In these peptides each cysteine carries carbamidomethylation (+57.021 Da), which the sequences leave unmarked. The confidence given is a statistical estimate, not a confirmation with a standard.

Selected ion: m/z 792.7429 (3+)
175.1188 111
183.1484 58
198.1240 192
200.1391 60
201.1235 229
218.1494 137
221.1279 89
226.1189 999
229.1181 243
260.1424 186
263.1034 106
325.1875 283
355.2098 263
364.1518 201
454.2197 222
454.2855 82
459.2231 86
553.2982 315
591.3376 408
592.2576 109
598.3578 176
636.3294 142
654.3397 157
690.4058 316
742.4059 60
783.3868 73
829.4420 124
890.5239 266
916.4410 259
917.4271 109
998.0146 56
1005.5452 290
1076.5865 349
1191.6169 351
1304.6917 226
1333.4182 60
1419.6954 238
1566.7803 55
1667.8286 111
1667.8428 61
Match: GVPQVEVTFDIDADSIVHVHAK
Probability: 0.99
Calculated mass: 2375.2121 Da; Precursor error: -2.2 ppm; Explained intensity: 69%; Protein: Iron-sulfur cluster biogenesis chaperone, mitochondrial (BJF96_g2420, A0A2J8CSB9); Protein positions: 505-526; Protein's organism: Verticillium dahliae
Ions assigned:
  198.1240 int(PQ-CO)
  200.1391 y2-H2O
  201.1235 y2-NH3
  218.1494 y2
  226.1189 int(PQ)
  229.1181 int(VE)
  263.1034 int(FD)
  325.1875 int(VPQ)
  355.2098 y3
  364.1518 int(TFD)
  553.2982 int(PQVEV)
  591.3376 y5
  690.4058 y6
  890.5239 y8
  998.0146 y18²⁺
  1005.5452 y9
  1076.5865 y10
  1191.6169 y11
  1304.6917 y12
  1566.7803 y14
  1667.8428 y15

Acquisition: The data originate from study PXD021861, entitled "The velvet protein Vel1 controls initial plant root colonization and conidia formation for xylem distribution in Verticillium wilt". Taxon: Verticillium dahliae JR2. Conditions of this sample: strain: JR2; material: mycelium; medium: potato dextrose medium; time: 72 h growth; extract: GFP-Trap affinity pull-down. The proteins underwent trypsin digestion. Recorded on Q Exactive HF. The software merged each recognised isotope cluster into one peak at charge 1.